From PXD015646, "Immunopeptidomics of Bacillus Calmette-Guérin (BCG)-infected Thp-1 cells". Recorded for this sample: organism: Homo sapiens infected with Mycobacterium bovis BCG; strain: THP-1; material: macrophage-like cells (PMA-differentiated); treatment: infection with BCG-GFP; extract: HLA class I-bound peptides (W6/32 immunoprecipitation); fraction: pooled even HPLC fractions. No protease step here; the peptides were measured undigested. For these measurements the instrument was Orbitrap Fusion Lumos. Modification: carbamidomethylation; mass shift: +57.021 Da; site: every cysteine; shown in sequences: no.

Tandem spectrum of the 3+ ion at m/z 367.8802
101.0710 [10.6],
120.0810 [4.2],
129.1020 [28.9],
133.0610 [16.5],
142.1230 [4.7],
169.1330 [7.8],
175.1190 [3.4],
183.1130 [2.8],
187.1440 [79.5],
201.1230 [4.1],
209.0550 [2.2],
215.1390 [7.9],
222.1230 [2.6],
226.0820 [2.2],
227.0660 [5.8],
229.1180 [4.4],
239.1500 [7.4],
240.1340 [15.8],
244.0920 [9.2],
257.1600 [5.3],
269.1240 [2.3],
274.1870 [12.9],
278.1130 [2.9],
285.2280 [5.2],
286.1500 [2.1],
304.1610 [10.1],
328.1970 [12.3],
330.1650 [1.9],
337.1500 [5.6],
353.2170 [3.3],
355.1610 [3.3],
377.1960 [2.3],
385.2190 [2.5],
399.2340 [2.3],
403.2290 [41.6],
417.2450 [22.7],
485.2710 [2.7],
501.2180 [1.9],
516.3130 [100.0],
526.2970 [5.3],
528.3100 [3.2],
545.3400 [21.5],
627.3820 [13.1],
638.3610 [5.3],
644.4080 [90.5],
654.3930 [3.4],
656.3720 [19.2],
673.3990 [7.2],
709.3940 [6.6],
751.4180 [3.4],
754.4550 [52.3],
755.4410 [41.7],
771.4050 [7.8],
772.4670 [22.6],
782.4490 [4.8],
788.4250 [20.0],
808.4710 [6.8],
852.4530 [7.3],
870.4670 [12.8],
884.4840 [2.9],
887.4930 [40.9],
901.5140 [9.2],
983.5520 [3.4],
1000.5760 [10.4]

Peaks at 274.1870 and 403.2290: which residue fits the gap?
The two peaks differ by 129.0420; this matches glutamate (E), residue mass 129.0426.

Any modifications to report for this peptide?
The answer is no.

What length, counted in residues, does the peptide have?
The peptide has 9 residues.

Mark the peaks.
| m/z | ion |
|---|---|
| 274.1870 | y2 +RV |
| 403.2290 | y3 +E |
| 516.3130 | y4 +I |
| 644.4080 | y5 +K |
| 772.4670 | y6 +Q |
| 887.4930 | y7 +D |
| 1000.5760 | y8 +L |
| 215.1390 | b2 +TL |
| 330.1650 | b3 +D |
| 257.1600 | y2-NH3 |
| 385.2190 | y3-H2O |
| 627.3820 | y5-NH3 |
| 754.4550 | y6-H2O |
| 755.4410 | y6-NH3 |
| 870.4670 | y7-NH3 |
| 983.5520 | y8-NH3 |
| 187.1440 | a2 |
| 201.1230 | internal LD-CO |
| 229.1180 | internal LD |
| 244.0920 | internal DQ |
| 286.1500 | internal ER |
| 399.2340 | internal IER |
| 485.2710 | internal LDQK |
| 101.0710 | Q immonium |

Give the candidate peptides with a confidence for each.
{"TLDQKIERV": "very strong, 99%"}

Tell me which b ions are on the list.
b2 and b3.

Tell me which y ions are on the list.
y2, y3, y4, y5, y6, y7 and y8.

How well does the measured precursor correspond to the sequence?
The error is -0.2 ppm, given a calculated m/z of 367.8803.

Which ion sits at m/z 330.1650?
The ion at m/z 330.1650 is b3, corresponding to the first 3 residues (TLD), charge 1+.